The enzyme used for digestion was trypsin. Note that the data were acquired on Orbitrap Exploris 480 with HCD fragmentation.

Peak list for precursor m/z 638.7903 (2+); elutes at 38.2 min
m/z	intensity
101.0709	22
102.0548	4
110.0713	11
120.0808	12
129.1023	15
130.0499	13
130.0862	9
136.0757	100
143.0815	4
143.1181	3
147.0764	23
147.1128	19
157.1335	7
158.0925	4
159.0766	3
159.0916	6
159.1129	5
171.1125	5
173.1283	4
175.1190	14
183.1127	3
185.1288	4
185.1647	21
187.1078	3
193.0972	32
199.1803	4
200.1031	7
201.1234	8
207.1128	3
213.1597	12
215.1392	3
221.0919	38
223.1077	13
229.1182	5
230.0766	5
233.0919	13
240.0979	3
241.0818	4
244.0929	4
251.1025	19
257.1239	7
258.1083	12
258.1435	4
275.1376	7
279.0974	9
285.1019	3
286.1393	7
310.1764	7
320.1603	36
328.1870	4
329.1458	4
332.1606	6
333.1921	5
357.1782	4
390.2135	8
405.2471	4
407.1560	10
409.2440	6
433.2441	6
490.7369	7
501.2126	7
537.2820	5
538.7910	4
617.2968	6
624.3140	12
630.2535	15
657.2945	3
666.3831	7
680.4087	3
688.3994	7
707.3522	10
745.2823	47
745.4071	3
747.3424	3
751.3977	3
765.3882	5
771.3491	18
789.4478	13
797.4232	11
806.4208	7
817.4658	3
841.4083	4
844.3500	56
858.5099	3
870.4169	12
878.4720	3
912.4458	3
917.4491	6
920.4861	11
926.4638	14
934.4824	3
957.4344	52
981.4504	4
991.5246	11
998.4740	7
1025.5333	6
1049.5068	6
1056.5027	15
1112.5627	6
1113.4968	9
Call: YDQVM[+15.9949]SFGWK (very likely)
Modifications: oxidation on M5
Monoisotopic mass: 1275.5594 Da
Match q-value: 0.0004
Measured neutral mass: 1275.566 Da
Residues whose order the peaks leave open: none
Fragment matches: y1 = 147.1128; y2 = 333.1921; y3 = 390.2135; y4 = 537.2820; y5 = 624.3140; y6 = 771.3491; y7 = 870.4169; y8 = 998.4740; y9 = 1113.4968; b2 = 279.0974; b3 = 407.1560; y1-H2O = 129.1023; y1-NH3 = 130.0862; y6-CH4SO = 707.3522; y7-CH4SO = 806.4208; y8-CH4SO = 934.4824; y8-NH3 = 981.4504; y8-H2O(2+) = 490.7369; y9-CH4SO = 1049.5068; a2 = 251.1025; immonium Q = 101.0709; immonium F = 120.0808; immonium Y = 136.0757; immonium W = 159.0916